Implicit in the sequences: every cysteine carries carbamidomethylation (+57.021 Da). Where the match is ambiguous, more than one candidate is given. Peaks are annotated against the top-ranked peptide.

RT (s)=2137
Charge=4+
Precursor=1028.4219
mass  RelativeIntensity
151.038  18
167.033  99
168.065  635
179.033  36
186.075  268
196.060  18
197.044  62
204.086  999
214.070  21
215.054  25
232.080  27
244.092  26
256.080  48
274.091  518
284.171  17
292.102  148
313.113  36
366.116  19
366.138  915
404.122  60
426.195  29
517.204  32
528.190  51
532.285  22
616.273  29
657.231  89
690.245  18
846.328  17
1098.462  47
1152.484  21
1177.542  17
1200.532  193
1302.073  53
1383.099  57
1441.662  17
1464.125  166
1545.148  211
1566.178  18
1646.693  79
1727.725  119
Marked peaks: 168.065: HexNAc-2H2O, 186.075: HexNAc-H2O, 204.086: HexNAc, 244.092: b(2), 274.091: NeuAc-H2O, 284.171: y(2), 292.102: NeuAc, 366.138: HexHexNAc, 404.122: b(3), 517.204: b(4), 528.190: Hex2HexNAc, 532.285: y(4), 616.273: b(5), 657.231: HexHexNAcNeuAc, 846.328: b(7), 1200.532: Y1++, 1302.073: Y2++, 1383.099: Y3++, 1464.125: Y4++, 1545.148: Y5++
Leading candidate: DQCIVDDITYNVN(HexNAc4Hex5NeuAc1)DTFHK (90%)
Explained intensity: 85%
Observed mass: 4109.658 Da
Residues whose order the peaks leave open: D1-Q2, I8-D14, T15-F16, H17-K18

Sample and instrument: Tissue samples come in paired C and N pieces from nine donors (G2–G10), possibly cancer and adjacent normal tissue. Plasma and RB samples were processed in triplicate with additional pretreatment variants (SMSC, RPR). Digestion protease: trypsin. Dissociation method: HCD.